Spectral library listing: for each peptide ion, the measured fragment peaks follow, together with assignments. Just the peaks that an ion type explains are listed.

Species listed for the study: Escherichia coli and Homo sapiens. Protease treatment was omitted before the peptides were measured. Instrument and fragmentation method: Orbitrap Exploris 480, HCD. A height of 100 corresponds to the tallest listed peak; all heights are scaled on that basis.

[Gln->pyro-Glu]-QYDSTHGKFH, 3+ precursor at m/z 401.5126
110.071 40 imm. H
120.081 2 imm. F
136.076 53 imm. Y
156.077 42 y1
175.071 4 int DS-CO
195.088 4 int HG
203.068 3 int DS
239.114 4 int TH
247.108 100 a2
275.103 12 b2
285.135 2 y2-H2O
303.145 9 y2
313.164 30 y5^2
323.185 3 int HGK
354.681 4 y6-H2O^2
363.688 12 y6^2
398.199 4 y7-H2O^2
407.203 23 y7^2
441.173 3 int DSTH
455.711 15 y8-H2O^2
464.717 43 y8^2
488.262 27 y4
625.321 13 y5
726.368 3 y6
Assignment confidence: 99%

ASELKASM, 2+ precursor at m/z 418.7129
131.082 88 a2
141.066 19 b2-H2O
150.058 53 y1
159.077 86 b2
237.089 17 y2
242.186 41 int LK
270.108 27 b3-H2O
436.222 61 y4
442.265 41 int ELKA
511.288 42 b5-H2O
529.298 38 b5
549.308 100 y5
660.336 31 y6-H2O
678.351 57 y6
765.382 43 y7
Assignment confidence: 99%

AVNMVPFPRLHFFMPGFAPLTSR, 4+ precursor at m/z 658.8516
120.081 52 imm. F
143.118 54 a2
155.082 8 int PG
171.113 24 b2
218.096 15 int NM-CO
246.091 23 int NM
285.156 29 b3
287.172 36 y5^2
302.150 10 int PGF
363.199 19 y3
373.190 8 int PGFA
416.196 22 b4
473.261 12 y9^2
476.284 21 y4
515.263 7 b5
573.337 100 y5
644.373 18 y6
748.432 7 int PFPRLH
778.918 7 b13^2
791.442 9 y7
848.463 16 y8
945.517 54 y9
1059.568 42 y18^2
Assignment confidence: 90%

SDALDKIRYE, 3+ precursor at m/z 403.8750
112.087 32 imm. R-NH3
129.114 12 imm. R
136.076 16 imm. Y
175.071 46 a2
203.066 34 b2
354.706 14 y5^2
412.220 27 y6^2
467.223 24 y3
468.761 31 y7^2
504.280 51 y8^2
552.790 12 y9-H2O^2
561.794 42 y9^2
580.310 58 y4
708.405 40 y5
823.430 100 y6
936.514 15 y7
Assignment confidence: 99%